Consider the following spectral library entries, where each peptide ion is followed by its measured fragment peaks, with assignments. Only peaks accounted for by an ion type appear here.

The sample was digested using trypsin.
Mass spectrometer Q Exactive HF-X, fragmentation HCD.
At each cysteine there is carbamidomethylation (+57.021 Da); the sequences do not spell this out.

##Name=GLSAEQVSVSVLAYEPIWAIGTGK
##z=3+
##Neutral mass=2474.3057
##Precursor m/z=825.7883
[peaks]
(129.10 8) <y1-18>
(136.08 45) <imm(Y)>
(143.12 14) <a2>
(147.11 11) <y1>
(171.11 8) <b2>
(240.14 9) <b3-18>
(305.19 9) <y3>
(362.21 30) <y4>
(471.78 43) <y9(2+)>
(475.29 17) <y5>
(546.33 21) <y6>
(732.41 39) <y7>
(871.46 8) <b9>
(942.55 100) <y9>
(1039.55 8) <b11-18>
(1057.56 10) <b11>
(1071.60 24) <y10>
(1234.65 45) <y11>
(1241.68 9) <b13>
(1305.70 34) <y12>
How sure: confident, 99%

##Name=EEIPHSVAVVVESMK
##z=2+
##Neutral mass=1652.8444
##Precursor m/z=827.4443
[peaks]
(110.07 6) <imm(H)>
(129.10 15) <y1-18>
(130.09 7) <y1-17>
(147.11 16) <y1>
(207.13 11) <internal PH-28>
(229.12 5) <internal VE>
(231.10 8) <a2>
(235.12 53) <internal PH>
(241.09 8) <b2-18>
(259.10 51) <b2>
(278.16 10) <y2>
(322.16 5) <internal PHS>
(365.19 15) <y3>
(372.18 5) <b3>
(494.23 11) <y4>
(584.32 10) <y11-18(2+)>
(591.33 6) <internal PHSVAV>
(593.32 33) <y11(2+)>
(606.30 5) <b5>
(632.85 32) <y12-18(2+)>
(641.85 100) <y12(2+)>
(692.37 10) <y6>
(698.40 12) <y13(2+)>
(791.44 10) <y7>
(818.44 41) <p-18(2+)>
(862.48 19) <y8>
(961.55 13) <y9>
(1030.57 6) <y10-18>
(1048.58 45) <y10>
(1061.58 8) <b10>
(1185.64 12) <y11>
(1282.70 39) <y12>
How sure: confident, 99%